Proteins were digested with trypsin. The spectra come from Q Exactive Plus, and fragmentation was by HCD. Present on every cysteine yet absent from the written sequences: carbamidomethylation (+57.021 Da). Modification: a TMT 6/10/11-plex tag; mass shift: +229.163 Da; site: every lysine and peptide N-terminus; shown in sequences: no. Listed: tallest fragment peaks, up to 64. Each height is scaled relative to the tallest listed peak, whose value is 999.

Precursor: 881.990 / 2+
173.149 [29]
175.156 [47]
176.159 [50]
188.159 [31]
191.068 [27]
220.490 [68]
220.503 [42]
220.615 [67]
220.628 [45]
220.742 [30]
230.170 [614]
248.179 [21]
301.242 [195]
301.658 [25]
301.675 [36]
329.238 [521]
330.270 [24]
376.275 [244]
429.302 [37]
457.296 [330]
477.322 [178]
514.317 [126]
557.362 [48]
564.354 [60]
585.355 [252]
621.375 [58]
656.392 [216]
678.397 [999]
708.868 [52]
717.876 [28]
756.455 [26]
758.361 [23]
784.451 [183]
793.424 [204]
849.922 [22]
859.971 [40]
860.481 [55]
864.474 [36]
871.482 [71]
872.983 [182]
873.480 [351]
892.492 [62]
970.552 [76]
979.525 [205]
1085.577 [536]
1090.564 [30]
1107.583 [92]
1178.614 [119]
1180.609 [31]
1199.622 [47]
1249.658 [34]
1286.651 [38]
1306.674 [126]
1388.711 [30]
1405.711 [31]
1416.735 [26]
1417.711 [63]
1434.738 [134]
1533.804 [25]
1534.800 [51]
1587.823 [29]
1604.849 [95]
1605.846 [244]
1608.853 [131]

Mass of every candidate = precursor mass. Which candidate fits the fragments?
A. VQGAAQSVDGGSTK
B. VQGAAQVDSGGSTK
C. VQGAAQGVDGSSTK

Choose A, VQGAAQSVDGGSTK. Per candidate, the matched b and y ions number 25 for A, 21 for B and 18 for C.

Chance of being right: 99%
Labelled peaks: 230.170 is cleaved tag, 301.242 is a1, 329.238 is b1, 376.275 is y1, 429.302 is a2, 457.296 is b2, 477.322 is y2, 514.317 is b3, 557.362 is a4, 564.354 is y3, 585.355 is b4, 621.375 is y4, 656.392 is b5, 678.397 is y5, 708.868 is y13-18^2, 717.876 is y13^2, 756.455 is a6, 784.451 is b6, 793.424 is y6, 871.482 is b7, 872.983 is precursor-18^2, 873.480 is precursor-17^2, 892.492 is y7, 970.552 is b8, 979.525 is y8, 1085.577 is b9, 1090.564 is y9-17, 1107.583 is y9, 1178.614 is y10, 1199.622 is b11, 1249.658 is y11, 1286.651 is b12, 1306.674 is y12, 1416.735 is y13-18, 1417.711 is y13-17, 1434.738 is y13